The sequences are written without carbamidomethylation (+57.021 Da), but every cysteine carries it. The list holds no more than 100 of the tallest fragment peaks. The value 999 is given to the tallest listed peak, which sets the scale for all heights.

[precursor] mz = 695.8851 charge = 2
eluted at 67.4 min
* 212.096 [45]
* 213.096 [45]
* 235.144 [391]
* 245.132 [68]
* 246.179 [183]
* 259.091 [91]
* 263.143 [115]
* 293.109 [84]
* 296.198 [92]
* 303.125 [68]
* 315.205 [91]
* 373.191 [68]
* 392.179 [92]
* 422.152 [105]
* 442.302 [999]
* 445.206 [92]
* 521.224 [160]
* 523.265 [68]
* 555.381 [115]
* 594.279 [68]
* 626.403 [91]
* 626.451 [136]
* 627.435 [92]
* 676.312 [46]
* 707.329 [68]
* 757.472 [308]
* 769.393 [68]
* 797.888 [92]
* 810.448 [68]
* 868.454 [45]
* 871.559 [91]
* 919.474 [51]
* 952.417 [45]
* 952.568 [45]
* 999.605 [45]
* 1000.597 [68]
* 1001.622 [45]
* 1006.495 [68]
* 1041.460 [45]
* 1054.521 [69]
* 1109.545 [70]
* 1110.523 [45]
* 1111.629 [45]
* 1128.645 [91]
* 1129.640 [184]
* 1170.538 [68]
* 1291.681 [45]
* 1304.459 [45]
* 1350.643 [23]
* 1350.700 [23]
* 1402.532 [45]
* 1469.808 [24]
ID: VYEELMAIPVVK
Match probability: 99%
Formula: C65H107N13O18S | Theoretical neutral mass: 1389.7578 Da | Mass error: -1.5 ppm | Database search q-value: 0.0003 | Precursor neutral mass: 1389.756 Da | Residues the ladder does not order: M6-A7, P9-V10, V11-K12
Peaks accounted for: 442.302 [y4] | 235.144 [a2] | 757.472 [y7] | 246.179 [y2] | 521.224 [b4] | 263.143 [b2] | 555.381 [y5] | 296.198 [internal-PVV] | 392.179 [b3] | 259.091 [internal-EE] | 1128.645 [y10] | 245.132 [b2-H2O] | 999.605 [y9] | 1291.681 [y11]

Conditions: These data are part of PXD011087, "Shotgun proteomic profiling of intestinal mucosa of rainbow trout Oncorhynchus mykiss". Species: Oncorhynchus mykiss. Sample conditions: material: posterior intestinal mucosa; treatment: Yersinia ruckeri biotype 2 (A7959-11) bath exposure; time: 3 days post exposure; extract: FASP tryptic digest. Digestion protease: trypsin. Run on TripleTOF 5600.